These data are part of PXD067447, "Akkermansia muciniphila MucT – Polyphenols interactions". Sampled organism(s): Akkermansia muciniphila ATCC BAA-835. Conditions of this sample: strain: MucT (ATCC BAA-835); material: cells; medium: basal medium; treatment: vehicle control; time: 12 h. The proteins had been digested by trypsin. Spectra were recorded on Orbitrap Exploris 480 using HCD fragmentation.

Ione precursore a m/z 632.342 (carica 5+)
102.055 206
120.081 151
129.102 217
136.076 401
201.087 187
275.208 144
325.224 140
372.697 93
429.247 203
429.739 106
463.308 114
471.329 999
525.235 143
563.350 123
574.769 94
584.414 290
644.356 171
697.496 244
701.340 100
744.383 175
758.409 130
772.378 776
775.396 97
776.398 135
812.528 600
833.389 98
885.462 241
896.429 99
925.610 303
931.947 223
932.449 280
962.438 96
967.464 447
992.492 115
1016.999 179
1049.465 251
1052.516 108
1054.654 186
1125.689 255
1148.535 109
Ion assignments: 102.055 = immonium E, 120.081 = immonium F, 129.102 = y1-18, 136.076 = immonium Y, 201.087 = int EA, 275.208 = y2, 325.224 = int PVK, 463.308 = y8^2, 471.329 = y4, 563.350 = y10^2, 584.414 = y5, 697.496 = y6, 701.340 = b5, 744.383 = a6, 758.409 = y21^3, 772.378 = b6, 812.528 = y7, 885.462 = b7, 896.429 = b15^2, 925.610 = y8, 931.947 = b16^2, 932.449 = b16^2 13C, 967.464 = b17^2, 1016.999 = b18^2, 1052.516 = b19^2, 1054.654 = y9, 1125.689 = y10
Possible peptides:
1. YFRFSALSEAQGRDYAAVAELDIIPVKK (0.99)
Modifications: none; Molecular formula: C145H225N37O42; Explained intensity: 81%; Bond coverage: 14 of 27; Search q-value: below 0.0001; From protein: beta-galactosidase (Amuc_0824, B2UQC2); Protein's organism: Akkermansia muciniphila; Neutral mass: 3156.674 Da; Residues the ladder does not order: Y1-S5, S8-Y15, P25-V26